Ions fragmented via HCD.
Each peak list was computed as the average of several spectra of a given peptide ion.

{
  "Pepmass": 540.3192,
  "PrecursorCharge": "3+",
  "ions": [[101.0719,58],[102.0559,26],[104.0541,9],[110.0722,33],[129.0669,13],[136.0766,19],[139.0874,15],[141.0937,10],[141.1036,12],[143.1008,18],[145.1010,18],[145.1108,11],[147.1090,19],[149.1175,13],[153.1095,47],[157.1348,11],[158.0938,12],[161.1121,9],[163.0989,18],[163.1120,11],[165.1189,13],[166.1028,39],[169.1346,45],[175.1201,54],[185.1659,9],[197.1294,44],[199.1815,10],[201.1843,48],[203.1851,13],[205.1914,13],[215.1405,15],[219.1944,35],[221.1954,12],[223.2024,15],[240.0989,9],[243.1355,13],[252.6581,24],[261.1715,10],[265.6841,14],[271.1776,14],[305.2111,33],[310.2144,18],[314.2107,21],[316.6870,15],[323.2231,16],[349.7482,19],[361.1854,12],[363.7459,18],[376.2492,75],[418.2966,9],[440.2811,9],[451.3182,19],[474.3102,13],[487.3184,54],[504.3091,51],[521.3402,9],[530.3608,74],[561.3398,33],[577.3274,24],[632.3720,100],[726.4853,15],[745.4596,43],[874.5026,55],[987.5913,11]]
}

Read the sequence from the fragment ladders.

The precursor ion at m/z 540.3192 carries charge 3+, so its neutral mass is 1617.936 Da.

Start at 19.018 (water plus a proton) and follow the y series from the C-terminus:
y1 175.1201: +156.1023 = R
y? 474.3102: +299.1901 = a gap (residues unknown)
y? 561.3398: +87.0296 = S
From the final y ion to the whole peptide (MH+): 1057.60 = a gap (residues unknown)

b series (read from the N-terminus; start 1.007, a proton):
b1 376.2492: +375.2419 = A with the terminal +304.21
b2 504.3091: +128.0599 = Q
b3 632.3720: +128.0629 = Q
b4 745.4596: +113.0876 = L/I
b5 874.5026: +129.0430 = E
b6 987.5913: +113.0887 = L/I

The complement of y 561.3398 lies 71.02 from b 987.5913: A

The steps fix [iTRAQ8plex]-AQQLELAS[299.1901 Da]R, where a mass stands for residues that they leave open. Any L could be I.

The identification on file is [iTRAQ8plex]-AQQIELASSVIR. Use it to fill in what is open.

SVI weighs 299.185, for the gap of 299.1901.
The whole peptide comes to 1617.936 Da, against 1617.936 measured.

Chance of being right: 0.99
Peak labels:
175.1201 → y1
474.3102 → y4
561.3398 → y5
316.6870 → y6²⁺
376.2492 → b1
504.3091 → b2
632.3720 → b3
745.4596 → b4
874.5026 → b5
987.5913 → b6
158.0938 → y1-NH3
271.1776 → y2-NH3
101.0719 → imm Q
102.0559 → imm E
305.2111 → whole tag